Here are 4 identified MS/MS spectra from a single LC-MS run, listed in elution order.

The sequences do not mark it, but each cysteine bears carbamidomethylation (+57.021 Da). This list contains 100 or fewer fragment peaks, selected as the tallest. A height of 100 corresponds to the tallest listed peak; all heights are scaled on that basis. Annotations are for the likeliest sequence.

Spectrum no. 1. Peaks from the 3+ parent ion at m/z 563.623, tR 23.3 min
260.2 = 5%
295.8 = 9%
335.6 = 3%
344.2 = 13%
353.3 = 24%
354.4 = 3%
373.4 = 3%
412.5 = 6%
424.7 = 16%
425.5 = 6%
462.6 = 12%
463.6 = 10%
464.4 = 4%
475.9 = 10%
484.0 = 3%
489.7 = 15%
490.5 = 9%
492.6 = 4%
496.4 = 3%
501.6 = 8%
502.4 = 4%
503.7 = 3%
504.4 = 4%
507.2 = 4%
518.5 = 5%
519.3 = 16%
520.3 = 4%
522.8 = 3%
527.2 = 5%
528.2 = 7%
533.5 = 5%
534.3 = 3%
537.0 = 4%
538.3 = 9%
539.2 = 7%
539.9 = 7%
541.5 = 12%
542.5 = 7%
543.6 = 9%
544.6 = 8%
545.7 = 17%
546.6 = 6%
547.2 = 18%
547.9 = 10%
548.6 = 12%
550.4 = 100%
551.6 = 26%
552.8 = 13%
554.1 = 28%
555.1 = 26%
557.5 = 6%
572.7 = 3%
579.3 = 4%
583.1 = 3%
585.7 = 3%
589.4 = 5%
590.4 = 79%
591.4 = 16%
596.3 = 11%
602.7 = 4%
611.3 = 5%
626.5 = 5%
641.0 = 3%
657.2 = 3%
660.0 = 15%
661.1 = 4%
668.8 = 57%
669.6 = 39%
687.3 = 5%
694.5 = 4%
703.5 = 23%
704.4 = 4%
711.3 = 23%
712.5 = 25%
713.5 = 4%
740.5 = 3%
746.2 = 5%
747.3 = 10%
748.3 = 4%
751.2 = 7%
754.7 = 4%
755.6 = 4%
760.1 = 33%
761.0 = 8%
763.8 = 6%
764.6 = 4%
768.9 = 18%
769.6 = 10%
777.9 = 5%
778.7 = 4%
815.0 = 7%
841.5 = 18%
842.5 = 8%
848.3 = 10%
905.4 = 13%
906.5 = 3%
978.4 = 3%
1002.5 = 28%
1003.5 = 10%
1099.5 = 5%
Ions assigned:
b2	260.2
b5^2+	295.8
b6^2+	344.2
y3	353.3
y3 13C	354.4
y7^2+	424.7
b9^2+	489.7
b4	519.3
b4 13C	520.3
b10-H2O^2+	538.3
y10-H2O^2+	541.5
b10^2+	547.2
y10^2+	550.4
y5-NH3	579.3
b5	590.4
b5 13C	591.4
y5	596.3
b12-H2O^2+	660.0
b12^2+	668.8
b13-H2O^2+	703.5
y6	711.3
b13^2+	712.5
b14-H2O^2+	760.1
b14^2+	768.9
b8	841.5
b8 13C	842.5
y7	848.3
y8	905.4
y8 13C	906.5
y9	1002.5
y9 13C	1003.5
Putative peptide: R(+6.02)PMQAPPGHDQDSLK(+6.02) - 0.99
Modifications: a heavy SILAC label on R1 and a heavy SILAC label on K15; Formula: C58[13C]12H113N23O23S; Calculated mass: 1687.8503 Da; Matched intensity: 56%; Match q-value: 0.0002

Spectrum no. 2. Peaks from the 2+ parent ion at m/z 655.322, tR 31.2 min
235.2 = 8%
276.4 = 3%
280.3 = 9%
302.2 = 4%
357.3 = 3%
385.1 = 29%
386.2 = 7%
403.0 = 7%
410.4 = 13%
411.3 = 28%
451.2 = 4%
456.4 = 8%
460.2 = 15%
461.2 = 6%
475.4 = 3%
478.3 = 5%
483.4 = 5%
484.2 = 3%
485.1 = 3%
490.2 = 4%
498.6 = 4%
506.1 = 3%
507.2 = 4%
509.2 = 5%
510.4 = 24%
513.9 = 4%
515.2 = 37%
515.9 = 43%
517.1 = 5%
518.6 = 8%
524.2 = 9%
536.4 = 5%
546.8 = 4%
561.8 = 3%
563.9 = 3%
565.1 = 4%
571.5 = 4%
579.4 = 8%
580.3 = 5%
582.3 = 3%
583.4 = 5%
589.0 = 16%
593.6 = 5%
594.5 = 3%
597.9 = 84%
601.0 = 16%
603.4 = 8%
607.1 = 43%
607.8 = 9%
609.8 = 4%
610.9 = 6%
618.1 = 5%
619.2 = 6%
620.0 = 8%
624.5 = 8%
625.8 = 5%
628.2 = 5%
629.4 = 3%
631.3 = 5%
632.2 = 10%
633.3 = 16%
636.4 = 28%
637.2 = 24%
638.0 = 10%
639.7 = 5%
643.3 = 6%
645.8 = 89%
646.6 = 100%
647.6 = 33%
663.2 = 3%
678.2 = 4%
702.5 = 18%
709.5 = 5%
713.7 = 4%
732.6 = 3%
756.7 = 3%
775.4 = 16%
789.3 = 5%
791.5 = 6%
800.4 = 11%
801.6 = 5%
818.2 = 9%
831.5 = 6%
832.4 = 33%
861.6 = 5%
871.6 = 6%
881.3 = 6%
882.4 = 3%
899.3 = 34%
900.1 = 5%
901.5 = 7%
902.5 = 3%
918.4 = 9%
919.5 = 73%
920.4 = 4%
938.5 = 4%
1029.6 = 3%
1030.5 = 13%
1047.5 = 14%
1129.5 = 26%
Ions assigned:
a2	235.2
y2	280.3
y3	411.3
b4-H2O or y8^2+	460.2
b4	478.3
y4	510.4
b9^2+	515.9
y9^2+	524.2
y10-H2O^2+	589.0
y10^2+	597.9
precursor-H2O^2+	646.6
b6	663.2
y6	775.4
b7	800.4
b7 13C	801.6
y7	832.4
b8-H2O	881.3
b8	899.3
y8-H2O	901.5
y8	919.5
y8 13C	920.4
y9-H2O	1029.6
b9	1030.5
y9	1047.5
b10	1129.5
Putative peptide: DFQSGQHVMVR(+6.02) - 0.99
Modifications: a heavy SILAC label on R11; Formula: C49[13C]6H86N18O17S; Calculated mass: 1308.6340 Da; Matched intensity: 47%; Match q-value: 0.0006

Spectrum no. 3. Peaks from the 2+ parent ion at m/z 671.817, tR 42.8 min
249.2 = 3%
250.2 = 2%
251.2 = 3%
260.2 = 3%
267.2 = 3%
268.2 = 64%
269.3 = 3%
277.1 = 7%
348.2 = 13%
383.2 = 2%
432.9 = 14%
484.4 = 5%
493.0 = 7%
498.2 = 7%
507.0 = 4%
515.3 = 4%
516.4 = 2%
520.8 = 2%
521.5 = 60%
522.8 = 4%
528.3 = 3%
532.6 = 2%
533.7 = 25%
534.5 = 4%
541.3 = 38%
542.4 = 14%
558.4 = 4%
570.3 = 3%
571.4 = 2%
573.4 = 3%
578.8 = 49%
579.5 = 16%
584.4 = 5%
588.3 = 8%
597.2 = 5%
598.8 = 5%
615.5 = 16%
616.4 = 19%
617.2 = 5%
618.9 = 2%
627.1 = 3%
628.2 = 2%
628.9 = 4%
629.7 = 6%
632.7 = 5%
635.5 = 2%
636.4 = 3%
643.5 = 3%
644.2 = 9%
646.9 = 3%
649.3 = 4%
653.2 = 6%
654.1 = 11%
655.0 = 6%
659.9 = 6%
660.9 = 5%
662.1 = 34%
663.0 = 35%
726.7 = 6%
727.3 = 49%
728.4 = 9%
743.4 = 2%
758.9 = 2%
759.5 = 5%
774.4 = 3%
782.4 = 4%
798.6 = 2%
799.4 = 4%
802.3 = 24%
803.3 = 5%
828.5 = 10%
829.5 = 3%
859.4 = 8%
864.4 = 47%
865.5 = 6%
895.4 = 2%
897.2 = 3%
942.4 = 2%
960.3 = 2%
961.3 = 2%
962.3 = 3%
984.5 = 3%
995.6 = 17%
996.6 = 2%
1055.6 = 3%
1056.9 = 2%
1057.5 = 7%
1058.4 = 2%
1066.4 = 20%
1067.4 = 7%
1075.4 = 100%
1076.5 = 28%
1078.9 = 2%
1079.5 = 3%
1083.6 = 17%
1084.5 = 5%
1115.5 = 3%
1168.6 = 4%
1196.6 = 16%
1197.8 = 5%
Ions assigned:
a2	249.2
y2	268.2
b2	277.1
b3	348.2
y3	383.2
y7^2+	432.9
y9^2+	533.7
y5	541.3
y5 13C	542.4
a5	588.3
y10^2+	615.5
b5	616.4
b5 13C	617.2
precursor-H2O^2+	663.0
y6	727.3
y6 13C	728.4
a6	774.4
b6	802.3
b6 13C	803.3
b7	859.4
y7	864.4
y7 13C	865.5
b8-H2O	942.4
y8	995.6
y8 13C	996.6
b9-H2O	1057.5
b9-H2O 13C	1058.4
y9	1066.4
y9 13C	1067.4
b9	1075.4
b9 13C	1076.5
Putative peptide: IYAMHWGTDSR(+6.02) - 0.99
Modifications: a heavy SILAC label on R11; Formula: C53[13C]6H85N17O17S; Calculated mass: 1341.6231 Da; Matched intensity: 58%; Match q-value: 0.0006

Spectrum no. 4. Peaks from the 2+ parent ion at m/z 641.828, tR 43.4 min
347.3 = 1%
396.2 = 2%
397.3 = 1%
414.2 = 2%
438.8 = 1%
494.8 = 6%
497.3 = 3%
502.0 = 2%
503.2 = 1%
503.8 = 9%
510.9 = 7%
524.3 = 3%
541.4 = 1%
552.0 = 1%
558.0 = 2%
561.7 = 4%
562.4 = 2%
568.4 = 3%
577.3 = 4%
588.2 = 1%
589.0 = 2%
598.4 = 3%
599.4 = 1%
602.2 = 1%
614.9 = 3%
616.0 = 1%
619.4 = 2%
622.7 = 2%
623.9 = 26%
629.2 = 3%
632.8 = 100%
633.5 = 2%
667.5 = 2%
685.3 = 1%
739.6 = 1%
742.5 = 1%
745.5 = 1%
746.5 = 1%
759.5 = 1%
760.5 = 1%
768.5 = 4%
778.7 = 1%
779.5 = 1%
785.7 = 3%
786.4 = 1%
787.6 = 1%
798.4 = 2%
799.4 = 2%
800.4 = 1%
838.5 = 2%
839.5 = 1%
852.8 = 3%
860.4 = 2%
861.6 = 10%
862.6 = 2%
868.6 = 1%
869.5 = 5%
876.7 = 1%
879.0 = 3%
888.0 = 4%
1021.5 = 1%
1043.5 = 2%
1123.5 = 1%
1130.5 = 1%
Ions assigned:
y9^2+	503.8
y10-H2O^2+	568.4
y10^2+	577.3
b5-H2O	598.4
b5-H2O 13C	599.4
precursor-H2O^2+	632.8
y8	869.5
Putative peptide: EFHTTGLAWSK(+6.02) - 0.99
Modifications: a heavy SILAC label on K11; Formula: C53[13C]6H85N15O17; Calculated mass: 1281.6449 Da; Matched intensity: 47%; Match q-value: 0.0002

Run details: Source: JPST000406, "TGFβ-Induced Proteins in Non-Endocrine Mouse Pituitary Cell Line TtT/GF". The sample was sourced from Mus musculus. The study asks which proteins are induced by TGFβ in the mouse pituitary cell line TtT/GF, which has folliculostellate and pericyte-like properties. SILAC was used: vehicle-treated cells in light medium were mixed with heavy-labelled cells treated with TGFβ or with the TGFβ receptor I inhibitor SB431542, in three experiments, with fractionated samples measured twice. Experimental condition: strain: TtT/GF; material: cultured cells; silac mix: vehicle (light) and TGFβ (heavy); fraction: fraction 15. The sample was digested using trypsin. MS used: LTQ Orbitrap. Fragment m/z values are accurate only to about 0.5.